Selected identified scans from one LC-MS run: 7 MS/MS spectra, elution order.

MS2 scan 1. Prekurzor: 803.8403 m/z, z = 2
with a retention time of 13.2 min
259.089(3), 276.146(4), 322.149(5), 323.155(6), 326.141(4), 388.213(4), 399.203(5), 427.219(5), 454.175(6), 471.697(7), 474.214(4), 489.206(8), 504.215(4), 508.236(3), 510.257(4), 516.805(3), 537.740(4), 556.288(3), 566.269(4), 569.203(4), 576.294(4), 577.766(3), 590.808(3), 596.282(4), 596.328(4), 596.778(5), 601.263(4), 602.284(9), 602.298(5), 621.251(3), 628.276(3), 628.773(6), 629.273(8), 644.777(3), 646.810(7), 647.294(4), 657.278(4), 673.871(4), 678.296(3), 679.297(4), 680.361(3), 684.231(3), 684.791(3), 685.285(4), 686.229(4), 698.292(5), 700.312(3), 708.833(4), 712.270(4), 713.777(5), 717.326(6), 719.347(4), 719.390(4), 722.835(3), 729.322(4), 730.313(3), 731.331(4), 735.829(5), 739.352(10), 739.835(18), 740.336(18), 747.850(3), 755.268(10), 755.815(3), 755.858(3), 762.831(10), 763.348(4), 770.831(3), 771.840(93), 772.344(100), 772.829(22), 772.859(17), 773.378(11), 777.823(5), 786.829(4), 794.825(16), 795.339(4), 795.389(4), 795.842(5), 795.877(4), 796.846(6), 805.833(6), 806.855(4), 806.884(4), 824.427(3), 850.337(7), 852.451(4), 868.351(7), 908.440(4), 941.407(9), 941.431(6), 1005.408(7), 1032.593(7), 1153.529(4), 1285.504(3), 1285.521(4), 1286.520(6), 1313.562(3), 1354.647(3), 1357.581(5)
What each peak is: 454.175 is y3 +C[Carbamidomethyl]M[Oxidation]K, 569.203 is y4 +D, 684.231 is y5 +D, 755.268 is y6 +A, 868.351 is y7 +L, 1005.408 is y8 +H, 628.276 is y10^2 +HL, 489.206 is b4, 602.298 is b5 +L, 739.352 is b6 +H, 1153.529 is b10, 1313.562 is b11 +C[Carbamidomethyl], 657.278 is b11^2, 850.337 is y7-18, 941.407 is y8-64, 596.282 is y10-64^2, 795.339 is p-17^2, 596.778 is y10-64^2+i, 795.842 is p-17^2+i
Sequence: YSTHLHLADDC[Carbamidomethyl]M[Oxidation]K 90%
Elemental formula: C67H103N19O23S2 | Explained intensity: 15%

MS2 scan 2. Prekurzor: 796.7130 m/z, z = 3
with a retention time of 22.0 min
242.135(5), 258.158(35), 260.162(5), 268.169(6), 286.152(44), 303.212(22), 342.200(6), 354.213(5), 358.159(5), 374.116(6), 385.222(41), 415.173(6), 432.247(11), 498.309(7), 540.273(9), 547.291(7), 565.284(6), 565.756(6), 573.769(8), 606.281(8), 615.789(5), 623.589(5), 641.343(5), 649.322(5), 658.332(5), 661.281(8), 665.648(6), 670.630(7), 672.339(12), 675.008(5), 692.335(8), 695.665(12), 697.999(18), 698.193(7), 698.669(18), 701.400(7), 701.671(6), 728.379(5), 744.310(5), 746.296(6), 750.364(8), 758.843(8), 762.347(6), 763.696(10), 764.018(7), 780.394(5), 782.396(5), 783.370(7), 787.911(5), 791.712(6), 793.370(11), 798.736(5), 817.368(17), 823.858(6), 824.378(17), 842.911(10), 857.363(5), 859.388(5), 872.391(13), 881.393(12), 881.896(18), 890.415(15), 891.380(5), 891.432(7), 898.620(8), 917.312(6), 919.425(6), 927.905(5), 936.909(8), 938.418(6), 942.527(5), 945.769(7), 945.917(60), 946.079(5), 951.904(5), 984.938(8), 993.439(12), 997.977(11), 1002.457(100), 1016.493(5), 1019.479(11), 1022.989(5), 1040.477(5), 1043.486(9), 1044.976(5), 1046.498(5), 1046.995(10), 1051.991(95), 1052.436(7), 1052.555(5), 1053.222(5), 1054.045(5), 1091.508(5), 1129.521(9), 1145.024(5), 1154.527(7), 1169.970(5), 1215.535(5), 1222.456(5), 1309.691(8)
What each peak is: 303.212 is y2 +KR, 547.291 is y4 +DE, 890.415 is y7 +DEV, 573.769 is y9^2 +QQ, 881.393 is y15^2, 945.917 is y16^2 +E, 1002.457 is y17^2 +L, 1051.991 is y18^2 +V, 1145.024 is y19^2 +W, 286.152 is b2 +VW, 385.222 is b3 +V, 498.309 is b4 +L, 1129.521 is y9-17, 872.391 is y15-18^2, 936.909 is y16-18^2, 993.439 is y17-18^2, 1052.555 is b9-18, 258.158 is a2, 342.200 is internal VLE, 881.896 is y15^2+i
Sequence: VWVLEEADKGDQQDEVDEKR 90%
Elemental formula: C101H158N28O39 | Explained intensity: 48%

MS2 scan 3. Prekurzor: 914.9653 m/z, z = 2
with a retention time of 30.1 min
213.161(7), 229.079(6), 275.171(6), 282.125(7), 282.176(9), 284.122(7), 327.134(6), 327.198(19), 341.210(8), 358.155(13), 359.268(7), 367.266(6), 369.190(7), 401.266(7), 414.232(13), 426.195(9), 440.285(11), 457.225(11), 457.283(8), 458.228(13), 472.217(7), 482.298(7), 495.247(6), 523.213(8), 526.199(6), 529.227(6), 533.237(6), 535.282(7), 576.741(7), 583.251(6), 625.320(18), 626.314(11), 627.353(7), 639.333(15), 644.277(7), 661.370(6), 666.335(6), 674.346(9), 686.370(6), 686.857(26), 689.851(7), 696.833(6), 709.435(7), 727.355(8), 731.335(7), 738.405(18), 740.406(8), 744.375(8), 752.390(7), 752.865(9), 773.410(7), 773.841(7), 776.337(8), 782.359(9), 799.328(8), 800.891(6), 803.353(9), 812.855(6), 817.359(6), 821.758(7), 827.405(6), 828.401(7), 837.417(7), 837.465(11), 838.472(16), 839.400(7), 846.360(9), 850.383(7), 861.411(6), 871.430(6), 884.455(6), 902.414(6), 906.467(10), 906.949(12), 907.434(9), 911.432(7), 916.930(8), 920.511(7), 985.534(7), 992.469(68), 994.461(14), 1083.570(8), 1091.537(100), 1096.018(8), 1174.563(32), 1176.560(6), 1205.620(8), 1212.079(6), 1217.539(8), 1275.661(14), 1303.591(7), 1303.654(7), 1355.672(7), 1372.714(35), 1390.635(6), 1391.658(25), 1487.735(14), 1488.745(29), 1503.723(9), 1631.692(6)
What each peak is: 661.370 is y6, 992.469 is y9 +SDE, 1091.537 is y10 +V, 1275.661 is y12 +AI, 1372.714 is y13 +P, 686.857 is y13^2, 1487.735 is y14 +D, 744.375 is y14^2, 213.161 is b2 +VL, 457.225 is b4 +ED, 625.320 is b6 +PA, 738.405 is b7 +I, 837.465 is b8 +V, 1355.672 is y13-17, 906.467 is p-17^2, 284.122 is internal DPA
Sequence: VLEDPAIVSDENFGPVK 99%
Elemental formula: C82H129N19O28 | Explained intensity: 33%
Probable co-eluting peptide: GVGIISEGNETVEDIAAR [z=2] - 440.285 is b5, 674.346 is y6, 1174.563 is y11, 1503.723 is y14

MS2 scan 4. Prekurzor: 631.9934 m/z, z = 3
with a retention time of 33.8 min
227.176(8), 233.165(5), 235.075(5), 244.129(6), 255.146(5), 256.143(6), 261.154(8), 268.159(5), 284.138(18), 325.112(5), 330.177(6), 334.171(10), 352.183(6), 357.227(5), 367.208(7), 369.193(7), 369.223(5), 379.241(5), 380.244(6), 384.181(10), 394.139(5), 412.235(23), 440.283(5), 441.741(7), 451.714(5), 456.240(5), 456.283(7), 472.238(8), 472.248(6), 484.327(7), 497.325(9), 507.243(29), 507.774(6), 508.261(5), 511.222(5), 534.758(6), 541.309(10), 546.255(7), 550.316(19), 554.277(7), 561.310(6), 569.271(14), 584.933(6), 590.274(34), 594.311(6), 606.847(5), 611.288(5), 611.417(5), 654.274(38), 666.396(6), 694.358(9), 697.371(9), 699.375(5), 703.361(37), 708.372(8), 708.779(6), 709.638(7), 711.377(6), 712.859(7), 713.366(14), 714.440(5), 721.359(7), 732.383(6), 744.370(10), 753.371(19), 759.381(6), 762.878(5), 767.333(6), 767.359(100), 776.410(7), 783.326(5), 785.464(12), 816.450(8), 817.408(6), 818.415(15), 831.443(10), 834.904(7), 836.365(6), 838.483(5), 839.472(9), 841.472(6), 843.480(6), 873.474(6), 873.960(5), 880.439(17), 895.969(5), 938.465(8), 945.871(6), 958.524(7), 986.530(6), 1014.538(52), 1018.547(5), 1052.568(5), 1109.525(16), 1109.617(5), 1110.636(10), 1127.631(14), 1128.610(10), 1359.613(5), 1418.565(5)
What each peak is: 507.243 is y5, 654.274 is y6 +M[Oxidation], 767.359 is y7 +L, 384.181 is y7^2, 880.439 is y8 +L, 1109.525 is y11 +GDG, 753.371 is y14^2 +PWL, 817.408 is y15^2 +K, 873.960 is y16^2 +L, 785.464 is b6, 1014.538 is b9 +GDG, 507.774 is b9^2, 1127.631 is b10 +L, 244.129 is y2-18, 590.274 is y6-64, 703.361 is y7-64, 352.183 is y7-64^2, 816.450 is y8-64, 546.255 is y11-18^2, 744.370 is y14-18^2, 1109.617 is b10-18, 233.165 is a2, 412.235 is internal KPW, 569.271 is internal PWLGD
Sequence: FLKPWLGDGLLM[Oxidation]STGDK 99%
Elemental formula: C87H136N20O25S | Explained intensity: 47%

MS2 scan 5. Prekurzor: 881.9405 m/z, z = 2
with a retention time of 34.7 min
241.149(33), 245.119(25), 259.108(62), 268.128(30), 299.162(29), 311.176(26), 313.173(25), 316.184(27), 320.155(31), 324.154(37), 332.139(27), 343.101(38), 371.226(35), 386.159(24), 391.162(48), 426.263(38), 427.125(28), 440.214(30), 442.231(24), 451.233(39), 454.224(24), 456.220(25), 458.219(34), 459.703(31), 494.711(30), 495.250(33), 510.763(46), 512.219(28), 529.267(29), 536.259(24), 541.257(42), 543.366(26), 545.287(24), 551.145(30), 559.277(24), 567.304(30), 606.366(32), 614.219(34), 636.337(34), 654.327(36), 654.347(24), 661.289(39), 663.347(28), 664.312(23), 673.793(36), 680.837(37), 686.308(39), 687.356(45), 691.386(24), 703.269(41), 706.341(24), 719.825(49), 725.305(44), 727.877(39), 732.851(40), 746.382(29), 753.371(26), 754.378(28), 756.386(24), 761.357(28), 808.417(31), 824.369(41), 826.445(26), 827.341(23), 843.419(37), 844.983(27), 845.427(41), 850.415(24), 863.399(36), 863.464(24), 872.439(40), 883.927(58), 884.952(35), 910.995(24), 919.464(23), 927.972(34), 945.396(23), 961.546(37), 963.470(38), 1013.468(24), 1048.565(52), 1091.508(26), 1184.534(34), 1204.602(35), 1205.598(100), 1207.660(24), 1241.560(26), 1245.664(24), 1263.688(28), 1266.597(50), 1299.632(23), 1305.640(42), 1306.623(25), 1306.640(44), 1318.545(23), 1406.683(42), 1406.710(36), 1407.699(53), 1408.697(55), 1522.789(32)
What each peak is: 746.382 is y6, 1091.508 is y9 +EDT, 1204.602 is y10 +L, 1305.640 is y11 +T, 1406.683 is y12 +T, 753.371 is y13^2 +V, 458.219 is b4, 559.277 is b5 +T, 808.417 is y14-18^2, 440.214 is b4-18, 541.257 is b5-18, 654.347 is b6-18, 1306.640 is y11+i
Sequence: EQVTTLEDTLEEDIK 90%
Elemental formula: C74H123N17O32 | Explained intensity: 13%

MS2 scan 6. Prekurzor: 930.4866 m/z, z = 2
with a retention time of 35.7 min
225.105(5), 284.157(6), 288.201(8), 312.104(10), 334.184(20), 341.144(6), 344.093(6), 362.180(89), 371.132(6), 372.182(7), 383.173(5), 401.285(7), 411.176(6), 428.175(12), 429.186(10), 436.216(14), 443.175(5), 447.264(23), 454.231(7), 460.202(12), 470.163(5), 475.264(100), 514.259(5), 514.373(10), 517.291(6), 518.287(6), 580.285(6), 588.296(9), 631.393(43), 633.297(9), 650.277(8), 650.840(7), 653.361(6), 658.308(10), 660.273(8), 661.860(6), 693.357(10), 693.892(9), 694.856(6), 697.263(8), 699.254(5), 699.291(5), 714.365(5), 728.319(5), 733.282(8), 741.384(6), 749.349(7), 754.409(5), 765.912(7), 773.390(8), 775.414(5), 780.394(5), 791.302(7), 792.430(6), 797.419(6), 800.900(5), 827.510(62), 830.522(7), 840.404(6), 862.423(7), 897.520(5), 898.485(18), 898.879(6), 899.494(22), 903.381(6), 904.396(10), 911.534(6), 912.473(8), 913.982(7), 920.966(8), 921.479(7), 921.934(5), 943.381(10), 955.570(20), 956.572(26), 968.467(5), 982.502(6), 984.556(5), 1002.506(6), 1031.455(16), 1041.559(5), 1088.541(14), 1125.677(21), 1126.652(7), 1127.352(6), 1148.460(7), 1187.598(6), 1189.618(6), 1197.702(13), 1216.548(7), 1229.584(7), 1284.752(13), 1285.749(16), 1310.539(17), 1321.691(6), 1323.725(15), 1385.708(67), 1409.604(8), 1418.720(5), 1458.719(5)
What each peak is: 288.201 is y2 +LR, 401.285 is y3 +I, 514.373 is y4 +L, 911.534 is y8, 1187.598 is y10 +M[Oxidation]E, 1385.708 is y12 +PT, 693.357 is y12^2, 362.180 is b3 +[Gln->pyro-Glu]-QLH, 475.264 is b4 +I, 447.264 is y8-18^2, 741.384 is y13-17^2, 334.184 is a3, 898.485 is p-64^2, 921.479 is p-18^2
Sequence: [Gln->pyro-Glu]-QLHIPTM[Oxidation]ENGPELILR 90%
Elemental formula: C82H134N22O25S | Explained intensity: 32%

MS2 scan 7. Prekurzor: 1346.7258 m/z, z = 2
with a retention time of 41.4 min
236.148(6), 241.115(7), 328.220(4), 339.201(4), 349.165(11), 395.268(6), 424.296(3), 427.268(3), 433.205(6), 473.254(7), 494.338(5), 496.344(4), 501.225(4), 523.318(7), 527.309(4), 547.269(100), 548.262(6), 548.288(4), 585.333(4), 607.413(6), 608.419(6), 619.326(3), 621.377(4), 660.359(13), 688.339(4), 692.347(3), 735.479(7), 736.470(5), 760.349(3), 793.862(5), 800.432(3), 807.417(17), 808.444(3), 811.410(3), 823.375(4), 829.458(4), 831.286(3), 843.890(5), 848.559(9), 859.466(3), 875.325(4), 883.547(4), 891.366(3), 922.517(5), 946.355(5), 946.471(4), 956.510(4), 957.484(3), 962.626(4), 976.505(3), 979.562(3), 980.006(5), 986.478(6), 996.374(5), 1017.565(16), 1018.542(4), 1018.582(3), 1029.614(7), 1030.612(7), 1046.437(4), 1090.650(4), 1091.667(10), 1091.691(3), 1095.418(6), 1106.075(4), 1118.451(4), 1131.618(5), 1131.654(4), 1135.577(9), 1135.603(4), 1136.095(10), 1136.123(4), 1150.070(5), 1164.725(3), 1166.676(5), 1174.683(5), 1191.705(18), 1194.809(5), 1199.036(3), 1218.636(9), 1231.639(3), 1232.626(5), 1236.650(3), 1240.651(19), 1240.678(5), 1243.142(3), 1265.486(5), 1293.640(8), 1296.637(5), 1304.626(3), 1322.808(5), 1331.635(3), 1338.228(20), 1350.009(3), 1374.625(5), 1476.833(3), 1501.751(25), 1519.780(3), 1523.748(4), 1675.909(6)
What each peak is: 349.165 is y3 +DSK, 547.269 is y5 +PT, 660.359 is y6 +L, 807.417 is y7 +F, 1017.565 is y9 +PI, 1131.618 is y10 +N, 1218.636 is y11 +S, 1501.751 is y14 +PGE, 1135.577 is y21^2, 1240.651 is y23^2 +PI, 494.338 is b5, 607.413 is b6 +I, 735.479 is b7 +Q, 848.559 is b8 +L, 1090.650 is b10 +NQ, 1191.705 is b11 +T, 1675.909 is b16, 1231.639 is y23-18^2, 1174.683 is b11-17, 1338.228 is p-17^2, 395.268 is internal PIAI
Sequence: IVPIAIQLNQTPGESNPIFLPTDSK 99%
Elemental formula: C122H198N30O38 | Explained intensity: 47%

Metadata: Sample source (organism): Mus musculus. Sample conditions: material: spleen macrophages; health: beta-thalassemia; genotype: Hbbth3/+ (heterozygous beta1/beta2 globin deletion). The sample was digested using trypsin. Analysis was carried out on timsTOF Pro 2.